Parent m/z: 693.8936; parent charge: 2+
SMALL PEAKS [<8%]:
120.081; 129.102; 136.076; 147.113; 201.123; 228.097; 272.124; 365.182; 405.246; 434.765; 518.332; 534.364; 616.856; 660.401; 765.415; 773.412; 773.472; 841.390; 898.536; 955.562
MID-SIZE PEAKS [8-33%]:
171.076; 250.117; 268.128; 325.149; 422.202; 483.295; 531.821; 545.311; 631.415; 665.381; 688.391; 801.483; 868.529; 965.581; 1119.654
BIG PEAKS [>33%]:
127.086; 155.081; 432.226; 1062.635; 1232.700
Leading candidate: GPP[+15.9949]GPPPLILPGMK [probable]
Modified residues: oxidation on P3
Calculated mass: 1385.7741 Da
Cleavages seen: 9 of 13
Measured neutral mass: 1385.773 Da
Order taken from the database: P7-I9, P11-M13
Fragment matches:
y1 +K	147.11
y4 +PGM	432.23
y5 +L	545.31
y8 +PLI	868.53
y8^2+	434.77
y9 +P	965.58
y9^2+	483.30
y10 +P	1062.64
y10^2+	531.82
y11 +G	1119.65
y12 +P[+15.9949]	1232.70
y12^2+	616.86
y13^2+ +P	665.38
b2 +GP	155.08
b3 +P[+15.9949]	268.13
b4 +G	325.15
b5 +P	422.20
b10	955.56
y1-18	129.10
b3-18	250.12
a2	127.09
int(P[+15.9949]G)	171.08
int(PP[+15.9949]GP)	365.18
int(PPPL)	405.25
int(PPPLI)	518.33
int(PPLIL)	534.36
int(PPPLIL)	631.42

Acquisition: For digestion, trypsin was used. Measured on LTQ Orbitrap Velos.